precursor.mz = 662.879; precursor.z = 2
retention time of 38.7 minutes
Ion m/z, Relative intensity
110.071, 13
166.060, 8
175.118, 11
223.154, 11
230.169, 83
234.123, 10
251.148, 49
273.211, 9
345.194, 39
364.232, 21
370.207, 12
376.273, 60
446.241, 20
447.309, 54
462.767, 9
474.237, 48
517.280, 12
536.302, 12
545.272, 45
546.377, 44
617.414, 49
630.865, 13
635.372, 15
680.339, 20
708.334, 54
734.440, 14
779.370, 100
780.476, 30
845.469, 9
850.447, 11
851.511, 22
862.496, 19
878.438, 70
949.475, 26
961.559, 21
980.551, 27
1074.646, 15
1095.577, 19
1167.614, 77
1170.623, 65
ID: [TMT6plex]-DEAYAVAK[TMT6plex] - 99%
Mods: a TMT 6/10/11-plex tag on the N-terminus and a TMT 6/10/11-plex tag on K8; Elemental formula: C54[13C]8H99N11[15N]2O18; Explained intensity: 65%; Taxon: Felis catus; Observed mass: 1323.743 Da; Peptide ends: one end was not made by the enzyme; Residues whose order the peaks leave open: none
Interpreted peaks:
- y1, 376.273
- y2, 447.309
- y3, 546.377
- y4, 617.414
- y5, 780.476
- y6, 851.511
- y7, 980.551
- b1, 345.194
- b2, 474.237
- b3, 545.272
- b4, 708.334
- b5, 779.370
- b6, 878.438
- b7, 949.475
- a2, 446.241
- a3, 517.280
- a4, 680.339
- a6, 850.447
- whole tag, 230.169

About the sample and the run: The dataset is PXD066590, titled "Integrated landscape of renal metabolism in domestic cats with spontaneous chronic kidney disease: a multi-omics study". Taxonomy: Felis catus. Recorded for this sample: material: kidney cortex. The digesting enzyme was trypsin. Spectra were acquired on Orbitrap Fusion Lumos.